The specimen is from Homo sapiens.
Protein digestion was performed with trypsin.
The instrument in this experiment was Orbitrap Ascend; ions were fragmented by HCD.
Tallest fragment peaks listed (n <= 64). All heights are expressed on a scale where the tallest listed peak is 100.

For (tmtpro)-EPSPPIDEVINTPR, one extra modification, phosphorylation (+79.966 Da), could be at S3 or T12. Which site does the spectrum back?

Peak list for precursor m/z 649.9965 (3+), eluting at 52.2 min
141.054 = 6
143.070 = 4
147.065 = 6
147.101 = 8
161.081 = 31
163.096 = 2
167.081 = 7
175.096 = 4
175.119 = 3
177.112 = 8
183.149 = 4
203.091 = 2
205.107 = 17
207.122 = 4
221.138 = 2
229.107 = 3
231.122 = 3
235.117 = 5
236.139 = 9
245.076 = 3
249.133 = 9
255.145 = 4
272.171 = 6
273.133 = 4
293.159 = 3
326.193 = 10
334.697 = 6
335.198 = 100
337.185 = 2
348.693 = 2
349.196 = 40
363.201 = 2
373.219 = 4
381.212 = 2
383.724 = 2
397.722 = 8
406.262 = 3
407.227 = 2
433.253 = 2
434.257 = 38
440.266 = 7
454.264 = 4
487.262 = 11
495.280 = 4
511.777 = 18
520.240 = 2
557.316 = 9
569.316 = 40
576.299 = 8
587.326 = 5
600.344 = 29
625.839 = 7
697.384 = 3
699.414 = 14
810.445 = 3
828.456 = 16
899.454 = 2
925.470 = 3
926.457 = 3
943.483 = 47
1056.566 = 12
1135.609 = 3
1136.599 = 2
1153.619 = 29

The modification resides on S3; written in full, (tmtpro)-EPS(ph)PPIDEVINTPR. y5 at 600.344, y8 at 943.483 and y10 at 1153.619 can be explained by S3 but not by T12.

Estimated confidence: firm, 99%
Fragment annotation: [(943.483, "y8"), (434.257, "b1"), (600.344, "y5"), (1153.619, "y10"), (828.456, "y7"), (699.414, "y6"), (1056.566, "y9"), (487.262, "y4"), (625.839, "y11 2+"), (272.171, "y2"), (255.145, "y2-NH3"), (373.219, "y3"), (810.445, "y7-H2O"), (1135.609, "y10-H2O"), (925.470, "y8-H2O"), (697.384, "b4-H3PO4"), (406.262, "a1"), (175.119, "y1"), (926.457, "y8-NH3"), (1136.599, "y10-NH3")]